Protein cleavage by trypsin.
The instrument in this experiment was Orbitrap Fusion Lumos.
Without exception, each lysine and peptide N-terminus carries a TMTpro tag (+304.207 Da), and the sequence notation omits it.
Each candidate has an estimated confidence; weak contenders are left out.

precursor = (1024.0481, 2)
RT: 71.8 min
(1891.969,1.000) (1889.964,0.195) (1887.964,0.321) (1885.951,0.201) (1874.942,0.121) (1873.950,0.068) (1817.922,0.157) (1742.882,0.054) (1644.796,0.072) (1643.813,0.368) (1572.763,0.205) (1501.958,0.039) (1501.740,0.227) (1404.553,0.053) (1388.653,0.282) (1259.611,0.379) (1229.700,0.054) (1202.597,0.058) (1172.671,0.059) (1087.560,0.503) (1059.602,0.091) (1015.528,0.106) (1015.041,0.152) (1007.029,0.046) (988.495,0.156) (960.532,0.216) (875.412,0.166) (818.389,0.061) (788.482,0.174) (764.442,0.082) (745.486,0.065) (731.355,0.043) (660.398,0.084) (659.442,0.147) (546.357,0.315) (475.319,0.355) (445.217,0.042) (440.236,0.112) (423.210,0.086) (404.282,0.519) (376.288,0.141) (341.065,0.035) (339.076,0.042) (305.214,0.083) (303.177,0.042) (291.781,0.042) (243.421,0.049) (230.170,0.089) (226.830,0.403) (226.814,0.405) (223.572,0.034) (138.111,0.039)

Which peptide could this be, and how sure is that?
VAALEGDVLGSYQHGAR 0.99

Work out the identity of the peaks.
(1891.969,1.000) [unassigned] (1889.964,0.195) [unassigned] (1887.964,0.321) [unassigned] (1885.951,0.201) [unassigned] (1874.942,0.121) [unassigned] (1873.950,0.068) [unassigned] (1817.922,0.157) [unassigned] (1742.882,0.054) [unassigned] (1644.796,0.072) [unassigned] (1643.813,0.368) [y16+] (1572.763,0.205) [y15+] (1501.958,0.039) [unassigned] (1501.740,0.227) [y14+] (1404.553,0.053) [unassigned] (1388.653,0.282) [y13+] (1259.611,0.379) [y12+] (1229.700,0.054) [b10+] (1202.597,0.058) [y11+] (1172.671,0.059) [unassigned] (1087.560,0.503) [y10+] (1059.602,0.091) [b8+] (1015.528,0.106) [p-NH3++] (1015.041,0.152) [p-H2O++] (1007.029,0.046) [unassigned] (988.495,0.156) [y9+] (960.532,0.216) [b7+] (875.412,0.166) [y8+] (818.389,0.061) [y7+] (788.482,0.174) [b5+] (764.442,0.082) [unassigned] (745.486,0.065) [unassigned] (731.355,0.043) [y6+] (660.398,0.084) [unassigned] (659.442,0.147) [b4+] (546.357,0.315) [b3+] (475.319,0.355) [b2+] (445.217,0.042) [unassigned] (440.236,0.112) [y4+] (423.210,0.086) [y4-NH3+] (404.282,0.519) [b1+] (376.288,0.141) [a1+] (341.065,0.035) [unassigned] (339.076,0.042) [unassigned] (305.214,0.083) [intact tag] (303.177,0.042) [y3+] (291.781,0.042) [unassigned] (243.421,0.049) [unassigned] (230.170,0.089) [unassigned] (226.830,0.403) [unassigned] (226.814,0.405) [unassigned] (223.572,0.034) [unassigned] (138.111,0.039) [unassigned]

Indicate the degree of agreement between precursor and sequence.
The calculated m/z is 1024.0482, so the error is -0.1 ppm.

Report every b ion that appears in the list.
b1, b2, b3, b4, b5, b7, b8 and b10.